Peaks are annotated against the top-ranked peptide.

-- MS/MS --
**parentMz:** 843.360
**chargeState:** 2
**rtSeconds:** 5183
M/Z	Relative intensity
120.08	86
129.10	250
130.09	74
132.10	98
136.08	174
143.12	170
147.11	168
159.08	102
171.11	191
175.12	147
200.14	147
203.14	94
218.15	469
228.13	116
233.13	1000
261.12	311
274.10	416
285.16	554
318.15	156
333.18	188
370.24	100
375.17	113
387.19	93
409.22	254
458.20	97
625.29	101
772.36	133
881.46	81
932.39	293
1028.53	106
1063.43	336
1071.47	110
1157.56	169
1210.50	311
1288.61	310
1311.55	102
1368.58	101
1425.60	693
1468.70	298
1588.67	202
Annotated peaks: y1+ 175.12 | y3+ 409.22 | y5+ 625.29 | y6+ 772.36 | y7+ 932.39 | y8+ 1063.43 | y9+ 1210.50 | y10+ 1311.55 | y11+ 1368.58 | y12+ 1425.60 | y13+ 1588.67 | b2+ 261.12 | b3+ 318.15 | b4+ 375.17 | b5-H2O+ 458.20 | a2+ 233.13 | int(GT) 159.08 | Imm-F 120.08 | Imm-Y 136.08
Assignment: PYGGTFMC(cam)FTDYAR
How sure: 0.99
Chemical formula: C76H104N18O22S2
Calculated mass: 1684.7014 Da
Matched intensity: 53%
Bond coverage: 11 of 13
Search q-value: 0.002
Protein match: Transketolase (Pden_1275, A1B1I6)
Taxon: Paracoccus denitrificans
Precursor neutral mass: 1684.705 Da
Residues whose order the peaks leave open: T10-D11, Y12-A13

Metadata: This sample is of Paracoccus denitrificans PD1222 origin. Experimental condition: strain: PD1222; material: cells; time: mid-exponential phase; extract: SDS lysate, tryptic peptides (SP3). Enzymatic digestion was performed using trypsin. Data were collected on Q Exactive.